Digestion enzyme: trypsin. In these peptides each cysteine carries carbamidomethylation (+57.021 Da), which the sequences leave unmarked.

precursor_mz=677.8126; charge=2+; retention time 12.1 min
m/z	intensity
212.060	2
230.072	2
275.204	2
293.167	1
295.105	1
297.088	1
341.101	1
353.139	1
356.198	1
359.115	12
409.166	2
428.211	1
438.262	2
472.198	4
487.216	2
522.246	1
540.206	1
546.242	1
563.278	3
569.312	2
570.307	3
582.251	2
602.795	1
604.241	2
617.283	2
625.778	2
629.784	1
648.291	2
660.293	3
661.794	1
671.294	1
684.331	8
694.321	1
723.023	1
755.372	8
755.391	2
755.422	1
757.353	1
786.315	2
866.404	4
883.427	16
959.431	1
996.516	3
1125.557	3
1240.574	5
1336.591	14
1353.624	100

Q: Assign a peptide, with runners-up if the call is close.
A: NDELQADMYKK
How sure: 0.99
Not ruled out: nothing close

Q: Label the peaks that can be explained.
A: b2-H2O = 212.060 | b2 = 230.072 | y2 = 275.204 | b3-H2O = 341.101 | b3 = 359.115 | internal LQAD = 428.211 | y3 = 438.262 | b4 = 472.198 | y9²⁺ = 563.278 | y4 = 569.312 | b5-H2O = 582.251 | b6 = 671.294 | y5 = 684.331 | y6 = 755.372 | b7 = 786.315 | y7-NH3 = 866.404 | y7 = 883.427 | y8 = 996.516 | y9 = 1125.557 | y10 = 1240.574

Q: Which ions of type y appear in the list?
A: y2, y3, y4, y5, y6, y7, y8, y9 and y10.

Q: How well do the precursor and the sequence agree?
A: The calculated m/z is 677.8190, so the error is -9.5 ppm.